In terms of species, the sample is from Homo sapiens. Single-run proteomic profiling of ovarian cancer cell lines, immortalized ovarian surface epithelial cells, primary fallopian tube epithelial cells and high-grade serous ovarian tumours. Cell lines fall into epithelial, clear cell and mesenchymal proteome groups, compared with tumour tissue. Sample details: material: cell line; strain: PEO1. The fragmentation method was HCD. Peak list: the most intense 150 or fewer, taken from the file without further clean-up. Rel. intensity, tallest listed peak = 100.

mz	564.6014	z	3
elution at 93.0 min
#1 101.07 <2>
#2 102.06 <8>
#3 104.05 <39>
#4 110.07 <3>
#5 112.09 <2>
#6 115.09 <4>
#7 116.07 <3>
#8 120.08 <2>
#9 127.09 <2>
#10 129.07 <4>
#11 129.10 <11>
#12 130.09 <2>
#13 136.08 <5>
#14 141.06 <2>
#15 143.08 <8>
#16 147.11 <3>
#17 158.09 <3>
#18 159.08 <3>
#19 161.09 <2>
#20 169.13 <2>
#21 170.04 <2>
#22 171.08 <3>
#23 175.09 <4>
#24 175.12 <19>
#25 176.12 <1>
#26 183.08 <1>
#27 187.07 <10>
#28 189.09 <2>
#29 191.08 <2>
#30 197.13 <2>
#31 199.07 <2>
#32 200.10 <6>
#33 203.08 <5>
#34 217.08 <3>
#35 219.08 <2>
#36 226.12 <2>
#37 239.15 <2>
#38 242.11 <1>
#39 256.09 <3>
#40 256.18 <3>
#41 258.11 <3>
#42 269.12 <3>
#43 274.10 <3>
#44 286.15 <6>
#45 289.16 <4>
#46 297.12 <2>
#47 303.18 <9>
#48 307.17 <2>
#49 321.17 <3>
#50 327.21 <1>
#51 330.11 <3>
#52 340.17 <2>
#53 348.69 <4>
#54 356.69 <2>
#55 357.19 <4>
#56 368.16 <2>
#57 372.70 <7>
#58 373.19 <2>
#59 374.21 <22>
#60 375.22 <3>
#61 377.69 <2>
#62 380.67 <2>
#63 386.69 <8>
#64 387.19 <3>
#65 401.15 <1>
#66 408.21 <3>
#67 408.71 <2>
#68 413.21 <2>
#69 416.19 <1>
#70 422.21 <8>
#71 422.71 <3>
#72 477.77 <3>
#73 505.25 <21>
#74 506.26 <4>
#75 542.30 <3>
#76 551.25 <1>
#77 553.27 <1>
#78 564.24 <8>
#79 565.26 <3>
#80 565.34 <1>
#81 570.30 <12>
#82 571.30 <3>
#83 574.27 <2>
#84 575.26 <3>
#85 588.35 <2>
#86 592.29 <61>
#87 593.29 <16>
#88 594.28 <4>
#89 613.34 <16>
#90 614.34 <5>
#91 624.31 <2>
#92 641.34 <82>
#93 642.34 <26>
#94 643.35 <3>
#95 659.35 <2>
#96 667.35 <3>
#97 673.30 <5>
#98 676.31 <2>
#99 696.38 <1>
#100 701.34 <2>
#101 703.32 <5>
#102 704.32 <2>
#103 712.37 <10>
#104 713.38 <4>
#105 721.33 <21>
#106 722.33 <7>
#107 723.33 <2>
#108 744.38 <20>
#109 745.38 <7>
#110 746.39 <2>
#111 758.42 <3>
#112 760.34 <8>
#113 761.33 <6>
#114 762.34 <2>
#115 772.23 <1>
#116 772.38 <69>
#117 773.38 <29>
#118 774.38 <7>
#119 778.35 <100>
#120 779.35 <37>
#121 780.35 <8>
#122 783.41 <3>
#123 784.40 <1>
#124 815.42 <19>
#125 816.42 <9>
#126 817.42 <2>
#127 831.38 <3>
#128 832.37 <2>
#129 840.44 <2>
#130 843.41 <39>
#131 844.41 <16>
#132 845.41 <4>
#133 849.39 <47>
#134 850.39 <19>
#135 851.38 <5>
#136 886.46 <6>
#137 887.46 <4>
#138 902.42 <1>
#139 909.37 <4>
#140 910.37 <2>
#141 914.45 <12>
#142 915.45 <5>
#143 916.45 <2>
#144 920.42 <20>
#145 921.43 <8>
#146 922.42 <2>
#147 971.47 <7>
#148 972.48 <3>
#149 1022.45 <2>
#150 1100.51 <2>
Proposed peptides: {"VREGGAAMAAGESMAQR": 0.99}
Modified residues: none | Error: -3.3 ppm | Intensity explained: 86% | Protein's organism: Homo sapiens | Neutral mass: 1690.782 Da
Annotated peaks:
ion	m/z
y1	175.12
y2	303.18
y3	374.21
y4	505.25
y5	592.29
y6	721.33
y7	778.35
y8	849.39
y9	920.42
b2	256.18
b6	570.30
b7	641.34
b7++	321.17
b8	772.38
b8++	386.69
b9	843.41
b9++	422.21
b10	914.45
b11	971.47
b12	1100.51
y1-NH3	158.09
y2-NH3	286.15
y3-NH3	357.19
y5-H2O	574.27
y5-NH3	575.26
y6-H2O	703.32
y7-H2O	760.34
y7-H2O++	380.67
y8-H2O	831.38
y8-H2O++	416.19
y9-H2O	902.42
b2-NH3	239.15
b2-NH3++	120.08
b6-NH3	553.27
b7-NH3	624.31
b8-H2O++	377.69
b9-H2O++	413.21
a7	613.34
a8	744.38
a9	815.42
a10	886.46
internal AA-CO	115.09
internal GA	129.07
internal AA	143.08
internal EG-CO	159.08
internal AM-CO	175.09
internal EG	187.07
internal ES-CO	189.09
internal SM-CO	191.08
internal ES-H2O	199.07
internal AQ	200.10
internal AM	203.08
internal ES	217.08
internal SM	219.08
internal AGE	258.11
Imm-Q	101.07
Imm-E	102.06
Imm-M	104.05
Imm-R-NH3	112.09
y1 isotope	176.12
y3 isotope	375.22
b9++ isotope	422.71
y4 isotope	506.26
b6 isotope	571.30
y5 isotope	593.29
a7 isotope	614.34
b7 isotope	642.34
b7 2nd isotope	643.35
y6-H2O isotope	704.32
y6 isotope	722.33
y6 2nd isotope	723.33
a8 isotope	745.38
a8 2nd isotope	746.39
y7-H2O isotope	761.33
y7-H2O 2nd isotope	762.34
b8 isotope	773.38
b8 2nd isotope	774.38
y7 isotope	779.35
y7 2nd isotope	780.35
a9 isotope	816.42
a9 2nd isotope	817.42
b9 isotope	844.41
b9 2nd isotope	845.41
y8 isotope	850.39
a10 isotope	887.46
b10 isotope	915.45
b10 2nd isotope	916.45
y9 isotope	921.43
b11 isotope	972.48